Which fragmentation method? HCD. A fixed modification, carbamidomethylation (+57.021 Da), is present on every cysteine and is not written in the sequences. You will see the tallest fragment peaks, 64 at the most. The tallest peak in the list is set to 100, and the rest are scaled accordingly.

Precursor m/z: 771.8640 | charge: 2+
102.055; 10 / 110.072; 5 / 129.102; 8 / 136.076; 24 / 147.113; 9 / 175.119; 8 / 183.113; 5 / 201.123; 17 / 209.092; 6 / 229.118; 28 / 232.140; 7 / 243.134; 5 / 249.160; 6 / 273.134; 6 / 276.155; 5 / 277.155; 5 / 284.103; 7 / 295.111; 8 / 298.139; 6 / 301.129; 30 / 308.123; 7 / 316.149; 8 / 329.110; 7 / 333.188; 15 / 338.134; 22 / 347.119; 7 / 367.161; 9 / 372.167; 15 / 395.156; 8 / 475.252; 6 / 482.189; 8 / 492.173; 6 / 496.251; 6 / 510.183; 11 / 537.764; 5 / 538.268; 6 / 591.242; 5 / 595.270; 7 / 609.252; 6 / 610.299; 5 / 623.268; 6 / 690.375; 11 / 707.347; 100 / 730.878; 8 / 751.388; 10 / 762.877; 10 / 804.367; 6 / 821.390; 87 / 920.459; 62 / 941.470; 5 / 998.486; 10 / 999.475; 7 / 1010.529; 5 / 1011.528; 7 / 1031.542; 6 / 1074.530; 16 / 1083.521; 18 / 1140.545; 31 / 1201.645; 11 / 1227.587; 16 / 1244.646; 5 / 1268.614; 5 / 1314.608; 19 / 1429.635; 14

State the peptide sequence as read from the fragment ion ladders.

The precursor sits at m/z 771.8640 with charge 2+, so the neutral mass is 1541.713 Da.

y series, read from the C-terminus, beginning at water plus a proton (19.018):
y1 175.119: +156.101 = R
y2 232.140: +57.021 = G
y3 333.188: +101.048 = T
y4 496.251: +163.063 = Y
y5 610.299: +114.048 = N
y6 707.347: +97.048 = P
y7 821.390: +114.043 = N
y8 920.459: +99.069 = V
y9 1083.521: +163.062 = Y
y10 1140.545: +57.024 = G
y12 1314.608: +174.063 = a gap consistent with S + S
y13 1429.635: +115.027 = D
Whole peptide (MH+) minus the last y ion: 113.09 = L/I

The b series goes from the N-terminus, and its starting value is a proton (1.007):
b2 229.118: +228.111 = perhaps D + L/I, or E + V, or M + P (order unknown)
b3 316.149: +87.031 = S
b ion 623.268: +307.119 = perhaps C(+57.02) + F (order unknown)

The complement of y 1140.545 lies 87.03 from b 316.149: S

Result: IDSSGYVNPNYTGR, 1541.711 Da (calculated). These steps cannot tell L from I.

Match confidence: confident
Annotation:
ion	m/z
y(6)	707.35
y(7)	821.39
y(8)	920.46
y(10)	1140.55
b(2)	229.12
immonium Y	136.08
y(12)	1314.61
y(9)	1083.52
a(2)	201.12
y(3)	333.19
y(13)	1429.64
y(1)	175.12
b(3)	316.15
internal SSGY	395.16
y(2)	232.14
internal SGY	308.12
internal DSSG	347.12
a(6)	595.27
b(6)	623.27
y(7)-NH3	804.37
y(4)	496.25
b(3)-H2O	298.14
y(5)	610.30